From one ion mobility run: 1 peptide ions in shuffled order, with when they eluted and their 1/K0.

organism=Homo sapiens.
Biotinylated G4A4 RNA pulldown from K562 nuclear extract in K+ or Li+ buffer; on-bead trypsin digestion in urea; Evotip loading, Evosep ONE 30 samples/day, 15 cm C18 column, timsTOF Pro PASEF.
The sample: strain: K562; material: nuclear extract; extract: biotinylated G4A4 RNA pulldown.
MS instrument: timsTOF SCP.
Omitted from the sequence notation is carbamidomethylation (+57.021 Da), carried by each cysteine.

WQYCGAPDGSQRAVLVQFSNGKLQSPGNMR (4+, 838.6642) RT 29.0 min; 1/K0 = 1.033